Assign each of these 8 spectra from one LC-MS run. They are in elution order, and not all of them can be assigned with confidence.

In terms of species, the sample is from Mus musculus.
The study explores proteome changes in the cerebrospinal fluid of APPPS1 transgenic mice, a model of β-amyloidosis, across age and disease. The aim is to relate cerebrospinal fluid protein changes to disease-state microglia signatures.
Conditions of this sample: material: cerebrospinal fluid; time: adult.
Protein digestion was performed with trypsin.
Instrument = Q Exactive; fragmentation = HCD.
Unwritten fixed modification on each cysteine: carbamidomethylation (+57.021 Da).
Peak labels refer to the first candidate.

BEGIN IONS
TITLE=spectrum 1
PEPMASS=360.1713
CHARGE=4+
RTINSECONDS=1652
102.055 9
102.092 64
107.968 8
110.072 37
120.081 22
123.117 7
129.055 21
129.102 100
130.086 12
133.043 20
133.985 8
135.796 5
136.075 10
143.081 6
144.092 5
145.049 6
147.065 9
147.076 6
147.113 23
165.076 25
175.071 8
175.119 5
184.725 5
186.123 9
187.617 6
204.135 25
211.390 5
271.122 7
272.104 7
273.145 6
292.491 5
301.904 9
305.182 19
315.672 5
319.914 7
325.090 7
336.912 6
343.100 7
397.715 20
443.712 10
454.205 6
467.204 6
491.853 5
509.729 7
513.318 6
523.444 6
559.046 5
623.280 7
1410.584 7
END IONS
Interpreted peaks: y1 +K at 147.11, y2 +G at 204.14, y3 +T at 305.18, y6 +ACS at 623.28, y8^2+ +FH at 454.21, b7^2+ at 443.71, y1-H2O at 129.10, y1-NH3 at 130.09, y2-H2O at 186.12, y9-H2O^2+ at 509.73, b2-H2O at 271.12, b2-NH3 at 272.10, a1 at 133.04, immonium E at 102.06, immonium H at 110.07, immonium F at 120.08
Possible identities:
- CKLEFHACSTGK (probable, 95%)
Source protein: Testican-1 (Spock1, Q62288); Order not fixed by the main ion series: C1-E4, F5-H6, C8-S9

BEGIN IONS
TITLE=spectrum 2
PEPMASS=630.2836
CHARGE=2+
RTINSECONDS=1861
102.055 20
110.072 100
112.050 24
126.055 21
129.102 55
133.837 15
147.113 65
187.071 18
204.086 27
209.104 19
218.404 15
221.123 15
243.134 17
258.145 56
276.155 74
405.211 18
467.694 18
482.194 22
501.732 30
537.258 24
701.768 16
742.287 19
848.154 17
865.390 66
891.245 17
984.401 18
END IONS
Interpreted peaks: y1 +K at 147.11, y2 +E at 276.16, y7 at 865.39, y8^2+ +H at 501.73, y9^2+ +A at 537.26, b2 +AD at 187.07, b5 +AHS at 482.19, b7 +ME at 742.29, b9 +LE at 984.40, y1-H2O at 129.10, y2-H2O at 258.15, internal-AH at 209.10, internal-EL at 243.13, immonium E at 102.06, immonium H at 110.07
Possible identities:
- ADAHSMELEEK (confident, 99%)
Source protein: Secretogranin-1 (Chgb, P16014); Order not fixed by the main ion series: A1-D2, M6-E7, L8-E9

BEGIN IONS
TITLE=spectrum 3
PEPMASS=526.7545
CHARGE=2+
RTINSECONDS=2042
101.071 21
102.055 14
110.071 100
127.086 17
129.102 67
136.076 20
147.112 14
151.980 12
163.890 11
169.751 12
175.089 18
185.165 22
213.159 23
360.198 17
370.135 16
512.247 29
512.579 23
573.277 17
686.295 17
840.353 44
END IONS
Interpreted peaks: no assignments
Possible identities: no reliable match

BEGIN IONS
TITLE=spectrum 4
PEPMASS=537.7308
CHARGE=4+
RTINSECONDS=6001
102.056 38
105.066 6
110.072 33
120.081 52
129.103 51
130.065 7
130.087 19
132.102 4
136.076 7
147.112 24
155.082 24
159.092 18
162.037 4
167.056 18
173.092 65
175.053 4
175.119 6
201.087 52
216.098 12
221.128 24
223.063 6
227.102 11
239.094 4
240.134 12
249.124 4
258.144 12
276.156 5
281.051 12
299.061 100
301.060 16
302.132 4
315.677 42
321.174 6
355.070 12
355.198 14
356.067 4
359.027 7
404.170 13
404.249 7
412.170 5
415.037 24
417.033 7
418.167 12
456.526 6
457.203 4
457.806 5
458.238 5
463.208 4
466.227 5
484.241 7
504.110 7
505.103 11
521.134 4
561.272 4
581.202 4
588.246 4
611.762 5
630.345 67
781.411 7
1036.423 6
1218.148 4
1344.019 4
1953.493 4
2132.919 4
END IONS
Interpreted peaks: no assignments
Possible identities: unknown

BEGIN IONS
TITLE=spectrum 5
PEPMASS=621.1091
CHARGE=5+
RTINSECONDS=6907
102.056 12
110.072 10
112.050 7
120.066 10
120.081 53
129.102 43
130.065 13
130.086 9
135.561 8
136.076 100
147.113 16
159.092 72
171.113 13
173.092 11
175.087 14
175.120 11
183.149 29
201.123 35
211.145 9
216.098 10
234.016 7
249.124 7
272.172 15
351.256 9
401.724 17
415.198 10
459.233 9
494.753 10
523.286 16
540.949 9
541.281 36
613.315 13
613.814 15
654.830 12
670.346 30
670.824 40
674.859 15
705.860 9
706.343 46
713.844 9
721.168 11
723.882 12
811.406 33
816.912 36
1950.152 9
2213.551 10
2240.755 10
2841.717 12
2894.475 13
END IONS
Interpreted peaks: no assignments
Possible identities: no confident match

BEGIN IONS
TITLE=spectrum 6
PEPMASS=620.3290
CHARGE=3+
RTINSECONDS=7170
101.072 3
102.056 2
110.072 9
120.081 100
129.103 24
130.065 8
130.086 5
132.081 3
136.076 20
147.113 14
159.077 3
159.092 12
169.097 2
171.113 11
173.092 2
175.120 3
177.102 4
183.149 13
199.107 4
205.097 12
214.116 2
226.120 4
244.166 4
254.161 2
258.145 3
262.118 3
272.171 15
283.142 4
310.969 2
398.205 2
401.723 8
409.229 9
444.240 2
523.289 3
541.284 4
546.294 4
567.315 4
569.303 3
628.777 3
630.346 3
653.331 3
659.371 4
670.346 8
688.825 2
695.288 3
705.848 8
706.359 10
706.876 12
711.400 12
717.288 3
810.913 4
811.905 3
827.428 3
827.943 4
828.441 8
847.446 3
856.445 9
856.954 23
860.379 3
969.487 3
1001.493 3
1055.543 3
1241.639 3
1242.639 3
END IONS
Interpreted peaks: y1 +K at 147.11, y4 +PAE at 444.24, y7 +PLG at 711.40, y11 at 1241.64, y16^2+ at 827.94, y17^2+ +G at 856.45, b2 +FG at 205.10, b3 +G at 262.12, y1-H2O at 129.10, y1-NH3 at 130.09, y2-H2O at 258.15, y4-NH3^2+ at 214.12, y17-H2O^2+ at 847.45, a2 at 177.10, internal-GPA at 226.12, immonium E at 102.06, immonium F at 120.08, immonium W at 159.09, y16^2+ isotope at 828.44, y11 isotope at 1242.64
Possible identities:
- FGGSVGLWTKDPLGPAEK (probable, 85%)
Source protein: Olfactomedin-like 3 (Olfml3, A0A0R4J086); Order not fixed by the main ion series: S4-L7, W8-D11, P12-G14, P15-E17

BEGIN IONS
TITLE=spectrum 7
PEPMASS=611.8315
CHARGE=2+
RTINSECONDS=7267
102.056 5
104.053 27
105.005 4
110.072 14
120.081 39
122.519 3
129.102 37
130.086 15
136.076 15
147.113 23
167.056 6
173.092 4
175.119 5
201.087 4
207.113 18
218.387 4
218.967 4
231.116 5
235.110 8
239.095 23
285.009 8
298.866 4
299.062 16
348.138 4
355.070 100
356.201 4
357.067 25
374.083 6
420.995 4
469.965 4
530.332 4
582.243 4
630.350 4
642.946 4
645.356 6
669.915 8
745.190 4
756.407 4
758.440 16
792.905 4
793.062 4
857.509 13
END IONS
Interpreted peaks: y1 +K at 147.11, y5 at 530.33, y6 +D at 645.36, y7 +I at 758.44, y8 +V at 857.51, b2 +FS at 235.11, y1-H2O at 129.10, y1-NH3 at 130.09, b3-H2O at 348.14, a2 at 207.11, immonium M at 104.05, immonium F at 120.08
Possible identities:
- FSMVIDNGIVK (probable, 95%)
Source protein: Peroxiredoxin-5, mitochondrial (Prdx5, P99029); Order not fixed by the main ion series: F1-S2, N7-V10

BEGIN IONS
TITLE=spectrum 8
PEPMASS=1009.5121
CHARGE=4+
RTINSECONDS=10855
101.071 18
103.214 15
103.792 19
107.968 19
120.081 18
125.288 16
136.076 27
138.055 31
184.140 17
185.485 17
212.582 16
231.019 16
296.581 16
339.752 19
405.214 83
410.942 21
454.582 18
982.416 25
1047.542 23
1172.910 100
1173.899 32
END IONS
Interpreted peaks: no assignments
Possible identities: unassigned